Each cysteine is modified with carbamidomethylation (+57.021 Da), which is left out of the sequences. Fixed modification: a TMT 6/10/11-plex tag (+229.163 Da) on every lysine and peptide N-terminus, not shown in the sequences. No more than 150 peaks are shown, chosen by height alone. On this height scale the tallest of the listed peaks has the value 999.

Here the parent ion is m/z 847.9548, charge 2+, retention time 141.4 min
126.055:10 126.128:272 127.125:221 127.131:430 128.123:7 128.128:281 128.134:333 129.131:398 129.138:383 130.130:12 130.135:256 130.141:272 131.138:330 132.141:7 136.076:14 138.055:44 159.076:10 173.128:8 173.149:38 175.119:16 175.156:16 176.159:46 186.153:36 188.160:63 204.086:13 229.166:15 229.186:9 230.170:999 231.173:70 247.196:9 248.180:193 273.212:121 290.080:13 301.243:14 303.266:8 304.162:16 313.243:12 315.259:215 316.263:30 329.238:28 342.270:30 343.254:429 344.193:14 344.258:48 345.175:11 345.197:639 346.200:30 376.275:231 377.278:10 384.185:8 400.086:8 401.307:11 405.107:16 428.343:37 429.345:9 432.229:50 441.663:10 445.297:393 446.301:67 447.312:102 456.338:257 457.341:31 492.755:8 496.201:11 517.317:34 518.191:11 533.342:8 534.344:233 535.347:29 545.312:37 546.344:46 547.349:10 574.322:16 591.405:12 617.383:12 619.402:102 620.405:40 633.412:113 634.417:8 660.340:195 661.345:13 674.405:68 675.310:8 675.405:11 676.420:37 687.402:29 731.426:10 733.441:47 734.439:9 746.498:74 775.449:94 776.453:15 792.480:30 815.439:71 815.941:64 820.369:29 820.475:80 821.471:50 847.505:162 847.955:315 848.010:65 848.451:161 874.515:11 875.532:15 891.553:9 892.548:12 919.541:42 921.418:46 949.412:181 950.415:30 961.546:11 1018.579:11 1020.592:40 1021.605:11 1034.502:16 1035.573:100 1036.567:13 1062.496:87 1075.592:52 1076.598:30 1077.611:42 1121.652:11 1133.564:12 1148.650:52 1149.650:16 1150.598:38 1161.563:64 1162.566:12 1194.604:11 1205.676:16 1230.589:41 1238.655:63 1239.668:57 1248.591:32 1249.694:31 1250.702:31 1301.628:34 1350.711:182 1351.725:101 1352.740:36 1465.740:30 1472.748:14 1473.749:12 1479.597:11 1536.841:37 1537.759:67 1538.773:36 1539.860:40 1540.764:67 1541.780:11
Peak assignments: 376.275: y1 +K, 447.312: y2 +A, 534.344: y3 +S, 633.412: y4 +V, 746.498: y5 +I, 875.532: y6 +E, 1035.573: y7 +C, 1150.598: y8 +D, 1350.711: y10 +SL, 345.197: b1 +N[Deamidated], 432.229: b2 +S, 545.312: b3 +L, 660.340: b4 +D, 820.369: b5 +C, 949.412: b6 +E, 1062.496: b7 +I, 1161.563: b8 +V, 1248.591: b9 +S, 1133.564: y8-NH3, 1230.589: b9-H2O, 1301.628: b10-H2O, 517.317: a3, 921.418: a6, 1034.502: a7, 847.955: parent++, 405.107: internal DCE, 518.191: internal LDCE, 230.170: whole tag, 126.128: reporter, 127.125: reporter, 127.131: reporter, 128.123: reporter, 128.128: reporter, 128.134: reporter, 129.131: reporter, 129.138: reporter, 130.130: reporter, 130.135: reporter, 130.141: reporter, 131.138: reporter, 132.141: reporter iso1, 231.173: whole tag iso1, 346.200: b1 iso1, 377.278: y1 iso1, 535.347: y3 iso1, 634.417: y4 iso1, 661.345: b4 iso1, 848.451: parent++ iso1, 950.415: b6 iso1, 1162.566: b8 iso1, 1351.725: y10 iso1
Sequence: N[Deamidated]SLDCEIVSAK [0.99]
PTMs: deamidation on N1
Precursor mass error: -0.7 ppm
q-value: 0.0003
From protein: Adenylyl cyclase-associated protein 1 (CAP1, Q01518)
Protein positions: 423-433
Measured neutral mass: 1693.895 Da

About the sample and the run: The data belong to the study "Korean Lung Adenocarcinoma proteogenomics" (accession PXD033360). Species: Homo sapiens. Conditions of this sample: material: lung tissue; clinical group: never-smoker lung adenocarcinoma without EGFR or ALK alteration; extract: tryptic peptides, high-pH reversed-phase fraction, global proteome; fraction: 22. enzyme=trypsin. Instrument: Q Exactive, HCD.